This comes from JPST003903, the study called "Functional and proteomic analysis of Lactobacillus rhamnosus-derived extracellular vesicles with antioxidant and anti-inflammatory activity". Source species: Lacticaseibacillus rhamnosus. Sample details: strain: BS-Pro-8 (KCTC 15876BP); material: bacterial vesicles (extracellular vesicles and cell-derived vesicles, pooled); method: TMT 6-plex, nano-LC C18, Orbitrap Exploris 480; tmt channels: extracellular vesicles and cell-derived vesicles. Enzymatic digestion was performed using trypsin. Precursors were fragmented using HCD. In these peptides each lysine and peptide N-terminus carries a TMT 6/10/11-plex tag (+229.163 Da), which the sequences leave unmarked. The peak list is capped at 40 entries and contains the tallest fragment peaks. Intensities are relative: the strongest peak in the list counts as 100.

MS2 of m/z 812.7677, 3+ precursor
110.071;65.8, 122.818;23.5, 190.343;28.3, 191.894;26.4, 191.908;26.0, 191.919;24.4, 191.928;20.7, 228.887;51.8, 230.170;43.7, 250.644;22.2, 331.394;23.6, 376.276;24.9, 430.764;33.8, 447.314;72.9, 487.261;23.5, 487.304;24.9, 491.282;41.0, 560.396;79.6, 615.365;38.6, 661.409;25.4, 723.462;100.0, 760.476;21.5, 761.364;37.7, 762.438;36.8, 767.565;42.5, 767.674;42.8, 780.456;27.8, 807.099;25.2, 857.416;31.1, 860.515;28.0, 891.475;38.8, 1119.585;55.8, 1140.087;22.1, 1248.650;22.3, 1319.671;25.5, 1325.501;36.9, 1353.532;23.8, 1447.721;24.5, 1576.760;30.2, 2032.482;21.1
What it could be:
1. SGQLFELDEAQEHYLAK (0.98)
PTMs: only the fixed ones | Mass error: +3.0 ppm | Share of listed intensity explained: 55% | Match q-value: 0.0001 | Order not fixed by the main ion series: S1-L4, L7-D8
Marked peaks: 110.071 (Imm-H) | 230.170 (whole tag) | 376.276 (y1) | 430.764 (y5²⁺) | 447.314 (y2) | 560.396 (y3) | 615.365 (b4) | 723.462 (y4) | 762.438 (b5) | 807.099 (parent-NH3³⁺) | 857.416 (b13²⁺) | 860.515 (y5) | 891.475 (b6) | 1119.585 (b8) | 1248.650 (b9) | 1319.671 (b10) | 1447.721 (b11) | 1576.760 (b12)